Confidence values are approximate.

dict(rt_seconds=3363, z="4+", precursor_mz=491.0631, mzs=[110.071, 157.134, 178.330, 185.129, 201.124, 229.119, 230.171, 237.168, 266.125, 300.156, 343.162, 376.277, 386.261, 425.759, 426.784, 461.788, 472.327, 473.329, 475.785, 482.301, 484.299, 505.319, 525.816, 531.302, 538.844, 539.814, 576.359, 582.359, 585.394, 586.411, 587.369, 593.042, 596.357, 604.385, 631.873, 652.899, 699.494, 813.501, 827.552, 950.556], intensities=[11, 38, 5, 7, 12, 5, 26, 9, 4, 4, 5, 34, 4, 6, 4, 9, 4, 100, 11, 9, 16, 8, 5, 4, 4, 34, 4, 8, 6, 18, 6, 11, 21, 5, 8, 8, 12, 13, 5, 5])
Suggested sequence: ALDLNLK(tmt)HQILPK(tmt)
Confidence: very strong, 99%
Other candidates: none
Modified residues: a TMT 6/10/11-plex tag on K7 and a TMT 6/10/11-plex tag on K13 | Molecular formula: C85[13C]8H159N21[15N]2O22 | Mass error: -0.3 ppm | Share of listed intensity explained: 62% | Bonds covered: 7 of 12 | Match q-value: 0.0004 | Protein: Cytochrome b-c1 complex subunit 7 (UQCRB, P14927) | Order taken from the database: A1-L2, L4-H8
Interpreted peaks: Imm-H = 110.071; a2 = 157.134; b2 = 185.129; internal LD-CO = 201.124; internal LD = 229.119; whole tag = 230.171; y2(2+) = 237.168; internal HQ = 266.125; b3 = 300.156; internal DLN = 343.162; y1 = 376.277; y2 = 473.329; internal NLK(tmt) = 585.394; y3 = 586.411; y11(3+) = 593.042; b9(2+) = 631.873; y4 = 699.494; y5 = 827.552

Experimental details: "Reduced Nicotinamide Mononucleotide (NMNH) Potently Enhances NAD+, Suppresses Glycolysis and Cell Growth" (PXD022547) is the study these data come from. The sample was obtained from Homo sapiens. Conditions of this sample: material: cultured cells. Protease for the digest: trypsin. The peptide ions were fragmented by HCD; the mass spectrometer was Orbitrap Fusion Lumos.